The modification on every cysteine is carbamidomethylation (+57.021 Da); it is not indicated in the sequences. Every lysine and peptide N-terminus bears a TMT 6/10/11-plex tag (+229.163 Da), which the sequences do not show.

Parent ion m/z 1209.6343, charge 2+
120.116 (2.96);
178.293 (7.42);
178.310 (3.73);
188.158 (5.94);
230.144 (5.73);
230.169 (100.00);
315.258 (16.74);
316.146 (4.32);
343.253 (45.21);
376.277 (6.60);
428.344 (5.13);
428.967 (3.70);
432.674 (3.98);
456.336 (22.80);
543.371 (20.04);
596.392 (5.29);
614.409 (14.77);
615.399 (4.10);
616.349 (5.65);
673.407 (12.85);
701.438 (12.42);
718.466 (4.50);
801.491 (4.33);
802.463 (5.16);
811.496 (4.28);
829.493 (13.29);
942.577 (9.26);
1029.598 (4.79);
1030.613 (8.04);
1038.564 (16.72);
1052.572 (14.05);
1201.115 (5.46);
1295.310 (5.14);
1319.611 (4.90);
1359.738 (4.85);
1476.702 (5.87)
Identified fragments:
ion	m/z
y3	316.146
y4	673.407
y5	802.463
y11	1476.702
b1	343.253
b2	456.336
b3	543.371
b4	614.409
b5	701.438
b6	829.493
b7	942.577
b8	1029.598
b4-H2O	596.392
b6-H2O	811.496
a1	315.258
a2	428.344
p-NH3^2	1201.115
int(EEK)	616.349
cleaved tag	230.169
Best match: LLSASQLSAEEEEEKPAE
Posterior probability: 0.99
Other candidates: nothing close
Formula: C98[13C]8H174N22[15N]2O39; Share of listed intensity explained: 75%; Cleavages seen: 11 of 17; Protein: Homeobox protein Hox-B6 (Hoxb6, P09023); Organism: Mus musculus

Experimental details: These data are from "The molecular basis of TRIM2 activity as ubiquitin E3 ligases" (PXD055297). Species listed for the study: Homo sapiens and Mus musculus. The sample: method: TMT isobaric labelling, high pH reversed-phase fractionation, nanoLC-MS/MS DDA; fraction: fraction 10. Proteolysis: trypsin. Fragmentation method: HCD.